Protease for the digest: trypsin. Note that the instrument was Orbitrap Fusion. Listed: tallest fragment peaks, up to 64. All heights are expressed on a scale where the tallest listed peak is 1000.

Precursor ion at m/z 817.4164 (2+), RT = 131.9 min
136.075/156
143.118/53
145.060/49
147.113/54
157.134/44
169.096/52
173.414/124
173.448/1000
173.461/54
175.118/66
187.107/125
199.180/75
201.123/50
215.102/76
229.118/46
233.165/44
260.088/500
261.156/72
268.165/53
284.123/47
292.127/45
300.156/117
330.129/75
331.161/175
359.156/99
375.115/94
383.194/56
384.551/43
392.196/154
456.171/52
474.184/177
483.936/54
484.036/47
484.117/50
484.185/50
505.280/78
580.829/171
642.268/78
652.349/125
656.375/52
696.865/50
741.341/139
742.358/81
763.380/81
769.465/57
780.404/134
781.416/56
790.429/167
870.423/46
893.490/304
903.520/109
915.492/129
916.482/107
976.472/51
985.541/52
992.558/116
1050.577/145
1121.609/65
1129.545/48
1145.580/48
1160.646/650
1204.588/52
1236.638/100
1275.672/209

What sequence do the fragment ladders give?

Taking the precursor at m/z 817.4164 with its charge of 2+, we get a neutral mass of 1632.818 Da.

The y ladder begins at 19.018 (water plus a proton) and is read from the C-terminus:
y1 147.113: +128.095 = K
y2 261.156: +114.043 = N
y3 392.196: +131.040 = M
y4 505.280: +113.084 = L/I
y5 652.349: +147.069 = F
y6 780.404: +128.055 = Q
y7 893.490: +113.086 = L/I
y8 992.558: +99.068 = V
y10 1160.646: +168.088 = a gap consistent with A + P
y11 1275.672: +115.026 = D
Step from the final y ion to the whole peptide (MH+): 358.15 = a stretch of undetermined residues

b series, N-terminal residue first, counted from a proton (1.007):
b2 145.060: +144.053 = a gap consistent with G + S
b3 260.088: +115.028 = D
b4 359.156: +99.068 = V
b5 474.184: +115.028 = D
b7 642.268: +168.084 = a gap consistent with A + P
b8 741.341: +99.073 = V
b? 1129.545: +388.204 = a stretch of undetermined residues

From these steps alone: [144.053]DVD[168.084]VLQFLMNK. L is written for L/I.

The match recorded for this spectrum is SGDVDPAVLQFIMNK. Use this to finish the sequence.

Gap 144.053 -> SG (144.053)
Gap 168.084 -> PA (168.090)
The peptide's calculated mass is 1632.818 Da.

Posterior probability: 99%
Assignments:
- 145.060: b2
- 147.113: y1
- 169.096: internal-PA
- 187.107: internal-DV-CO
- 215.102: internal-DV
- 260.088: b3
- 261.156: y2
- 268.165: internal-PAV
- 284.123: internal-DPA
- 330.129: internal-DVD
- 331.161: a4
- 359.156: b4
- 383.194: internal-VDPA
- 392.196: y3
- 456.171: b5-H2O
- 474.184: b5
- 505.280: y4
- 580.829: y10²⁺
- 642.268: b7
- 652.349: y5
- 656.375: internal-PAVLQF
- 741.341: b8
- 763.380: y6-NH3
- 780.404: y6
- 893.490: y7
- 992.558: y8
- 1129.545: b11
- 1160.646: y10
- 1275.672: y11